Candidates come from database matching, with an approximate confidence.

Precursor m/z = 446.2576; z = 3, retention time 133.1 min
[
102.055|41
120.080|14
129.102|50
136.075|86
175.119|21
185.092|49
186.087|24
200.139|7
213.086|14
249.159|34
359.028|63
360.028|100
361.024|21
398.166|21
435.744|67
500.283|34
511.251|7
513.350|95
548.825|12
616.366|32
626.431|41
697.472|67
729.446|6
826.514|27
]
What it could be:
1) DPANIEAIIRPK	99%
Modifications: none
Molecular formula: C59H101N17O18
Monoisotopic mass: 1335.7510 Da
Matched intensity: 44%
Bonds covered: 6 of 11
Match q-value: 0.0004
Source protein: Gamma-glutamylputrescine oxidase (puuB, Q88K44)
Measured neutral mass: 1335.751 Da
Stretches of unproven order: D1-P2, A3-N4, I9-K12
Identified fragments: 102.055 [Imm-E]; 129.102 [y1-H2O]; 185.092 [a2]; 213.086 [b2]; 398.166 [b4]; 511.251 [b5]; 513.350 [y4]; 626.431 [y5]; 697.472 [y6]; 826.514 [y7]

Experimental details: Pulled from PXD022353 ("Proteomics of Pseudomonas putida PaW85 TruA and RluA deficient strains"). The sample derives from Pseudomonas putida KT2440. Sample conditions: strain: PaW85 (KT2440 isogenic); material: whole cells; genotype: rluA deletion; medium: M9 glucose + casamino acids; time: mid-log phase. Digestion of the proteins employed trypsin. The mass spectrometer used for acquisition was LTQ Orbitrap XL.